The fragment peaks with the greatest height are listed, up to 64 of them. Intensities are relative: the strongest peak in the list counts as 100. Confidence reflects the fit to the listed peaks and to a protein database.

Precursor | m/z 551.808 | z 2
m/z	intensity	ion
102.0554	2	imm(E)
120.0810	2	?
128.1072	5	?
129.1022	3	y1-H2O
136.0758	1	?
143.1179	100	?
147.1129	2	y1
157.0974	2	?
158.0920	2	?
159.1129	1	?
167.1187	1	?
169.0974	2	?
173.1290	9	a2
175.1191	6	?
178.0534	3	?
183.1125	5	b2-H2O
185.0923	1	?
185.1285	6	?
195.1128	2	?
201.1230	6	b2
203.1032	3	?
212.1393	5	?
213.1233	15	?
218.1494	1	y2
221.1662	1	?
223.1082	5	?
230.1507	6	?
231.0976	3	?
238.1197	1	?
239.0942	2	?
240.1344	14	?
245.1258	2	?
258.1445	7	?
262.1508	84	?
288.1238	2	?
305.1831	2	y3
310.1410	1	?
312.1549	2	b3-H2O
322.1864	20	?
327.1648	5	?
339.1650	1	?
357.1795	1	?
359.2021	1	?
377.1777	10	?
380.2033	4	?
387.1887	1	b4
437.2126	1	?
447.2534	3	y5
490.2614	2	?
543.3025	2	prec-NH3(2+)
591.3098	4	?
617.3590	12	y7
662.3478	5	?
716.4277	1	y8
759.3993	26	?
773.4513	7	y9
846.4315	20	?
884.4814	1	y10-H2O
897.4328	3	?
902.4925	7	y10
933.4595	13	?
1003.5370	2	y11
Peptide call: VTEGVGLAASAK (fairly confident, 90%)
Calculated monoisotopic mass: 1101.6030 Da; Matched intensity: 15%; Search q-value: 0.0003; Order not shown by the fragments: G6-L7

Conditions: Digestion: trypsin. The mass spectrometer used for acquisition was Orbitrap Fusion. These are deconvoluted peaks, so an ion of higher charge, the precursor included, can appear at its 1+ m/z.